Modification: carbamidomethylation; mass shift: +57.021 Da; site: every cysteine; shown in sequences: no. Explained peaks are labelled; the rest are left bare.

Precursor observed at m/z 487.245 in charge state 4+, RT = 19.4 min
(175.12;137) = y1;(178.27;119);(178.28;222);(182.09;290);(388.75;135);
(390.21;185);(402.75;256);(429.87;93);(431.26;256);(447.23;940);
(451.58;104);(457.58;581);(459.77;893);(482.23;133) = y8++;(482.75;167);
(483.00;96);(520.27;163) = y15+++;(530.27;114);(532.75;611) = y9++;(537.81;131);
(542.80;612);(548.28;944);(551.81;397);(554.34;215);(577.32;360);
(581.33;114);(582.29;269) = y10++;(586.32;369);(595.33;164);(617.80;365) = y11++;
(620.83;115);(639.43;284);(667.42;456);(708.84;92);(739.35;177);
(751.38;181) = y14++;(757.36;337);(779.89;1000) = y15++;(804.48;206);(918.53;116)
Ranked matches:
1) GSSGVGLT[-18.0106]AAVTTDRETGER - 0.35
Observed mass: 1944.951 Da

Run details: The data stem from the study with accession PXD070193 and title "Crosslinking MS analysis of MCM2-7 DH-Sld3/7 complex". Derived from Saccharomyces cerevisiae. Crosslinking mass spectrometry was used to check the 3D organisation of the phosphorylated MCM2-7 double hexamer bound to Sld3-Sld7, especially the flexible Sld3/7 regions, in support of cryo-EM models. A single BS3-crosslinked preparation was digested and fractionated by size exclusion chromatography, and each fraction was analysed by LC-MS/MS, with some fractions injected twice. The proteins were cleaved with trypsin. Source instrument: Orbitrap Fusion Lumos.